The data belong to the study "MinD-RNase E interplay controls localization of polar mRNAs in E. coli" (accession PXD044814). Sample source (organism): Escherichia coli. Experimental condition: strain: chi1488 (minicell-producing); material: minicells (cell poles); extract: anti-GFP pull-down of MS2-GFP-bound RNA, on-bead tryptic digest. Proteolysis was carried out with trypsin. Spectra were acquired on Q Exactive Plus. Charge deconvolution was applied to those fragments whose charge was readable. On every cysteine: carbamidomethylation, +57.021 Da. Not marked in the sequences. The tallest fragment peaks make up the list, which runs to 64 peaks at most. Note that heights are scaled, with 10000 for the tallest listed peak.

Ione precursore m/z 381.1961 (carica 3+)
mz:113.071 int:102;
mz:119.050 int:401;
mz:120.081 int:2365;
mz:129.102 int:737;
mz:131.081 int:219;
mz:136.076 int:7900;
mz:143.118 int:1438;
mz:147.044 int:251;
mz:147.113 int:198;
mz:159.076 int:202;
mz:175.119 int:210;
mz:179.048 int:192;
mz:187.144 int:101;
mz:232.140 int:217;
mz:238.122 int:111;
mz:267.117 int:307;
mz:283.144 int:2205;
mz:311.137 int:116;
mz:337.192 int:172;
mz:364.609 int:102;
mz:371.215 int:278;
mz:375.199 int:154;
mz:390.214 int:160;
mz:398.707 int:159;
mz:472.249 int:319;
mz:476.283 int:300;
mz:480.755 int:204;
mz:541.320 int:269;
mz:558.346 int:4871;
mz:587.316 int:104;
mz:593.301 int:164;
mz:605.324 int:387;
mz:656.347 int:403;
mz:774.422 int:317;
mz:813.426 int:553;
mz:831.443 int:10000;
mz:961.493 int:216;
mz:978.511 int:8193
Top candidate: YFGTDGIRGR
Confidence: very high
Next best: n/a
Formula: C50H76N16O15; Theoretical neutral mass: 1140.5676 Da; Precursor error: -1.0 ppm; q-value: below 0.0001; Taxon: Escherichia coli; Residues the ladder does not order: G6-R8
Marked peaks:
mz:113.071 int:102 <?>;
mz:119.050 int:401 <?>;
mz:120.081 int:2365 <immonium F>;
mz:129.102 int:737 <?>;
mz:131.081 int:219 <internal GT-CO>;
mz:136.076 int:7900 <immonium Y>;
mz:143.118 int:1438 <?>;
mz:147.044 int:251 <?>;
mz:147.113 int:198 <?>;
mz:159.076 int:202 <internal GT>;
mz:175.119 int:210 <y1>;
mz:179.048 int:192 <?>;
mz:187.144 int:101 <?>;
mz:232.140 int:217 <y2>;
mz:238.122 int:111 <?>;
mz:267.117 int:307 <?>;
mz:283.144 int:2205 <a2>;
mz:311.137 int:116 <b2>;
mz:337.192 int:172 <y6(2+)>;
mz:364.609 int:102 <?>;
mz:371.215 int:278 <y3-NH3>;
mz:375.199 int:154 <?>;
mz:390.214 int:160 <?>;
mz:398.707 int:159 <?>;
mz:472.249 int:319 <?>;
mz:476.283 int:300 <?>;
mz:480.755 int:204 <y9-H2O(2+)>;
mz:541.320 int:269 <y5-NH3>;
mz:558.346 int:4871 <y5>;
mz:587.316 int:104 <?>;
mz:593.301 int:164 <?>;
mz:605.324 int:387 <?>;
mz:656.347 int:403 <y6-NH3>;
mz:774.422 int:317 <y7>;
mz:813.426 int:553 <y8-H2O>;
mz:831.443 int:10000 <y8>;
mz:961.493 int:216 <y9-NH3>;
mz:978.511 int:8193 <y9>